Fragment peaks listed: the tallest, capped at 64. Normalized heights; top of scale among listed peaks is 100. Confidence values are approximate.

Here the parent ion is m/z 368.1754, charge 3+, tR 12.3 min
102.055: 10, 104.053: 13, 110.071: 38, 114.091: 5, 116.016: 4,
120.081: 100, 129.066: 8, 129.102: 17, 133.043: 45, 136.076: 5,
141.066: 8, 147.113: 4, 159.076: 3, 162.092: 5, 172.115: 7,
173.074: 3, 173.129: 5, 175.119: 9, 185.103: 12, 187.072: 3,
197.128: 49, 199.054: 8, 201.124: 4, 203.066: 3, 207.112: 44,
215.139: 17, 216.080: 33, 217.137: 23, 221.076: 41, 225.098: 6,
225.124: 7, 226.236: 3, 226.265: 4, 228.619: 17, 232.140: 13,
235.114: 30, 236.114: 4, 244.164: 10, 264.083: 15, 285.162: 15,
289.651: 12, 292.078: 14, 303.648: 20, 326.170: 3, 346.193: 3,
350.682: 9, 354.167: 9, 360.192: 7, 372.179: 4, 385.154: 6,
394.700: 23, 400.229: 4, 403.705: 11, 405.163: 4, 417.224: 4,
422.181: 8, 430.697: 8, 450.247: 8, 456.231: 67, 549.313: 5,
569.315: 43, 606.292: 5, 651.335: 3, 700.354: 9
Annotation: 175.119 (y(1)), 232.140 (y(2)), 185.103 (y(3)++), 456.231 (y(4)), 228.619 (y(4)++), 569.315 (y(5)), 285.162 (y(5)++), 700.354 (y(6)), 350.682 (y(6)++), 430.697 (y(7)++), 422.181 (y(7)-NH3++), 225.124 (b(2)-H2O), 385.154 (b(3)-H2O), 102.055 (a(1)), 215.139 (a(2)), 405.163 (internal LC(+57.02)M), 104.053 (Imm-M), 110.071 (Imm-H), 133.043 (Imm-C(cam))
Proposed peptides:
1. ELC(+57.02)MISHGR: 99%
Modified residues: carbamidomethylation on C3
Precursor error: -1.4 ppm
Intensity explained: 37%
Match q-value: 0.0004
Observed mass: 1101.504 Da
Stretches of unproven order: E1-L2

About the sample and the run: The proteins underwent trypsin digestion. The experiment used Orbitrap Exploris 480 as its mass spectrometer.